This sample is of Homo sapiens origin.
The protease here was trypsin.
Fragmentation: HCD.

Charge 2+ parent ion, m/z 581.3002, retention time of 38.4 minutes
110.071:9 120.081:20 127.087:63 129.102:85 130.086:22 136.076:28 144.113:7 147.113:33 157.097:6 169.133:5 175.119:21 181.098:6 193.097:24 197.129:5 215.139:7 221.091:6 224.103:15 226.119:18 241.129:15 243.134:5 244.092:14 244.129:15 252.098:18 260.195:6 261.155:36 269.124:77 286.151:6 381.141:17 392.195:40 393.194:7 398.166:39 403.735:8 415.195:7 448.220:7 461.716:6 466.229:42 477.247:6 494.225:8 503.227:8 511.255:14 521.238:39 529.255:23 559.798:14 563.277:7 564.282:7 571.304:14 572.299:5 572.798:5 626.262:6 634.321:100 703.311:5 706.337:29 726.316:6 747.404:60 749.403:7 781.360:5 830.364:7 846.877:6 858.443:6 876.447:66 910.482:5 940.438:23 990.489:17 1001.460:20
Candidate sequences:
#1 (carb)-KNEILEMNK [highly likely]
Modifications: carbamylation on the N-terminus
Chemical formula: C48H84N14O17S
Monoisotopic mass: 1160.5860 Da
Precursor error: -0.1 ppm
Bonds covered: 8 of 8
Source protein: Keratin, type II cuticular Hb2 (KRT82, Q9NSB4)
Residues: 333-341
Taxon: Homo sapiens
Annotation:
- y(1)-H2O, 129.10
- y(1)-NH3, 130.09
- a(1), 144.11
- y(1), 147.11
- EI-CO internal, 215.14
- EI internal, 243.13
- NE internal, 244.09
- y(2)-NH3, 244.13
- y(2), 261.16
- b(2)-NH3, 269.12
- b(2), 286.15
- y(3), 392.20
- b(3)-NH3, 398.17
- b(3), 415.20
- y(4)-H2O, 503.23
- b(4)-NH3, 511.26
- y(4), 521.24
- p-H2O^2, 572.30
- p-H2O^2+i, 572.80
- y(5), 634.32
- y(6), 747.40
- y(7)-H2O, 858.44
- y(7), 876.45
- y(8), 990.49